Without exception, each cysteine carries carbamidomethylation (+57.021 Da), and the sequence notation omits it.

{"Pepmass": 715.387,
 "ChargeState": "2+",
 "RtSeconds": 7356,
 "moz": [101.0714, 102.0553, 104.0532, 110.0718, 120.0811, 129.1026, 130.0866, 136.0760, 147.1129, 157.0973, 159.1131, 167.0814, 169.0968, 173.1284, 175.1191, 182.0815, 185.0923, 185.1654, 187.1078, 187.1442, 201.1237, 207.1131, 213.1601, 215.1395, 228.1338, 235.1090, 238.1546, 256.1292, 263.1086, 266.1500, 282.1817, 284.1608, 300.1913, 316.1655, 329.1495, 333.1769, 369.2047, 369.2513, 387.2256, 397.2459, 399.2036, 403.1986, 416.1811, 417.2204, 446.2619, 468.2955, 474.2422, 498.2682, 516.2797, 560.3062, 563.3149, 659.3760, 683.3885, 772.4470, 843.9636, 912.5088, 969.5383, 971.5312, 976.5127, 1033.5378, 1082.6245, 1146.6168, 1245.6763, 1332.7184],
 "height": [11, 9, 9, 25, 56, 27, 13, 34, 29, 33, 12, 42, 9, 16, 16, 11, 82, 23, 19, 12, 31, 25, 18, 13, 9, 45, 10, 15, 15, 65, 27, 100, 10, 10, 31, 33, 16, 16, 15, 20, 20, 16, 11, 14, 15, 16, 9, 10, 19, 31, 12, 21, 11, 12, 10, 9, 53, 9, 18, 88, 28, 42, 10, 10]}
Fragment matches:
147.1129 → y1+
333.1769 → y3+
446.2619 → y4+
560.3062 → y5+
659.3760 → y6+
772.4470 → y7+
976.5127 → y9+
1033.5378 → y10+
1146.6168 → y11+
1245.6763 → y12+
1332.7184 → y13+
185.0923 → b2+
284.1608 → b3+
397.2459 → b4+
129.1026 → y1-H2O+
130.0866 → y1-NH3+
969.5383 → y10-CH4SO+
1082.6245 → y11-CH4SO+
167.0814 → b2-H2O+
266.1500 → b3-H2O+
157.0973 → a2+
369.2513 → a4+
683.3885 → precursor-CH4SO++
159.1131 → internal-SV-CO
169.0968 → internal-SV-H2O
185.1654 → internal-VL-CO
187.1078 → internal-SV
213.1601 → internal-VL
228.1338 → internal-NI
282.1817 → internal-SVL-H2O
300.1913 → internal-SVL
474.2422 → internal-M[Oxidation]IVN
102.0553 → immonium E
104.0532 → immonium M
Suggested sequence: PSVLGGM[Oxidation]IVNIGEK
Est. probability: 99%
Calculated monoisotopic mass: 1428.7647 Da
Share of listed intensity explained: 63%
Bond coverage: 11 of 13
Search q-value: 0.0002
Termini: one end was not made by the enzyme

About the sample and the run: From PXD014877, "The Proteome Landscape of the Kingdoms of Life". Experimental condition: organism: Gallus gallus; fraction: high-pH fraction 7. Digestion: trypsin. Setup: Q Exactive, HCD.